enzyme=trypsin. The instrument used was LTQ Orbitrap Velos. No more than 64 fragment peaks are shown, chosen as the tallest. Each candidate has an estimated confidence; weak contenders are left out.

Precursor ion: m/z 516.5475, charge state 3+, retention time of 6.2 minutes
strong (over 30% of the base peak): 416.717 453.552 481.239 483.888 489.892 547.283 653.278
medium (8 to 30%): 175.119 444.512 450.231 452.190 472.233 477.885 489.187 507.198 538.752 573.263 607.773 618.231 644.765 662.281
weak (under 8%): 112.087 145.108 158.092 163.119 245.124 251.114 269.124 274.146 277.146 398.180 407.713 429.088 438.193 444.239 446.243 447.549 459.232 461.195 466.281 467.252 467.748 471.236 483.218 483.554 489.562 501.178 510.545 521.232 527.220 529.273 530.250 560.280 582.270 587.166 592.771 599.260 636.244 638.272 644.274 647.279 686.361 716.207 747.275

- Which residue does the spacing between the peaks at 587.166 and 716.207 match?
  The gap equals 129.041 and corresponds to glutamate (E), which has a residue mass of 129.043.

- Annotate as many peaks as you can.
  175.119 is y1 +R, 450.231 is y4 +STS, 547.283 is y5 +P, 274.146 is y5²⁺, 416.717 is y7²⁺ +ER, 481.239 is y8²⁺ +E, 538.752 is y9²⁺ +D, 587.166 is b3 +[+144.1021]-C[+57.0215]S[+79.9663]D, 716.207 is b4 +E, 501.178 is b6²⁺ +ER, 158.092 is y1-NH3, 245.124 is y2-NH3, 529.273 is y5-H2O, 686.361 is y6-NH3, 407.713 is y7-H2O²⁺, 472.233 is y8-H2O²⁺, 573.263 is y10-H3PO4²⁺, 489.187 is b3-H3PO4, 618.231 is b4-H3PO4, 747.275 is b5-H3PO4, 452.190 is b6-H3PO4²⁺, 638.272 is b10-H3PO4²⁺, 277.146 is a1, 483.888 is precursor-H3PO4³⁺, 510.545 is precursor-H2O³⁺, 112.087 is Imm-R-NH3, 145.108 is intact tag

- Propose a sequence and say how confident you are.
  [+144.1021]-C[+57.0215]S[+79.9663]DEERPSTSR
Conf.: high

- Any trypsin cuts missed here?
  None were missed.

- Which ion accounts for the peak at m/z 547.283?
  The m/z 547.283 peak is y5, meaning the last 5 residues (PSTSR), charge 1+.